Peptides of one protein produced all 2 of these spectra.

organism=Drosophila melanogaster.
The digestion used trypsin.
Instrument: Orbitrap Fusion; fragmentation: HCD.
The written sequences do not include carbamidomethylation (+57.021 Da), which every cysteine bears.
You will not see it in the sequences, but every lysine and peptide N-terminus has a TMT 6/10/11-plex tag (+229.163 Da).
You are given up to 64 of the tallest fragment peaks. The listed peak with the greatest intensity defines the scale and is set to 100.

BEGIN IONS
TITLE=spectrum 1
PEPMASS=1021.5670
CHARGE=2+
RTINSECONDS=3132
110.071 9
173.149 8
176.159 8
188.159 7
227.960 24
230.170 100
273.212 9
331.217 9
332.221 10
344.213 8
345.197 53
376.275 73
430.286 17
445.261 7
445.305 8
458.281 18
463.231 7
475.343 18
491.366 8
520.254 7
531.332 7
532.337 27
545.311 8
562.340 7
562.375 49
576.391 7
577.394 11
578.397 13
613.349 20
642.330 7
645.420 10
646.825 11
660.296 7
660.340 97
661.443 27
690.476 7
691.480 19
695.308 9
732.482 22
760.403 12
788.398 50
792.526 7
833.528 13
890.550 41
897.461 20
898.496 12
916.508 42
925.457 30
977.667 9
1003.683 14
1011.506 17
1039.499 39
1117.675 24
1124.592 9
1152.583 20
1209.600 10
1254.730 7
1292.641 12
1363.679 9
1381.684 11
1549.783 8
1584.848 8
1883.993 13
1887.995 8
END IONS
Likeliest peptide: DISDQHNLGTAVSVK
ID confidence: 0.99
Matched peaks:
110.071,immonium H
230.170,tag ion
345.197,b1
376.275,y1
430.286,a2
458.281,b2
475.343,y2
520.254,b7²⁺
545.311,b3
562.375,y3
642.330,b4-H2O
646.825,b10-H2O²⁺
660.340,b4
661.443,y4
732.482,y5
760.403,a5
788.398,b5
833.528,y6
890.550,y7
897.461,a6
925.457,b6
1011.506,a7
1039.499,b7
1117.675,y9
1124.592,a8
1152.583,b8
1209.600,b9
1254.730,y10
1292.641,b10-H2O
1363.679,b11-H2O
1381.684,b11
1549.783,b13-H2O
1584.848,y13

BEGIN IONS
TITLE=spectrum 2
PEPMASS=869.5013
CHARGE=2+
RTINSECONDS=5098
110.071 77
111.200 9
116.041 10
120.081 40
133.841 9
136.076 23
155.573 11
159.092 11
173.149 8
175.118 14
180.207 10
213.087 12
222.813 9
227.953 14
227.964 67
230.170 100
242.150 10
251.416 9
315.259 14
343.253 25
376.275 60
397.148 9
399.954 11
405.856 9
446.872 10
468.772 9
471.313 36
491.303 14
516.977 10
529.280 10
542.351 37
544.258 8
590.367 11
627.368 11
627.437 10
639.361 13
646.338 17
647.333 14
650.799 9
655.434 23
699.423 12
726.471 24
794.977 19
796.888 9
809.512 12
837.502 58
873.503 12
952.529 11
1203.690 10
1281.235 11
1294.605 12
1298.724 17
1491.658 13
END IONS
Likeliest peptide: LQALAM(+15.99)QFVDK
ID confidence: 0.99
Matched peaks:
120.081,immonium F
230.170,tag ion
315.259,a1
343.253,b1
376.275,y1
471.313,b2
491.303,y2
542.351,b3
590.367,y3
627.437,a4
655.434,b4
726.471,b5
809.512,b6-CH4SO
837.502,parent-CH4SO²⁺
873.503,b6
1203.690,y9-CH4SO
1298.724,b10-CH4SO

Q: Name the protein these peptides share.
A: Eukaryotic translation initiation factor 3 subunit C (eIF3c, A1ZAX1).

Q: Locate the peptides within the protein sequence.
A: DISDQHNLGTAVSVK (338-352), LQALAMQFVDK (818-828).

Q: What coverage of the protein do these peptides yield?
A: 26/910 residues (3%).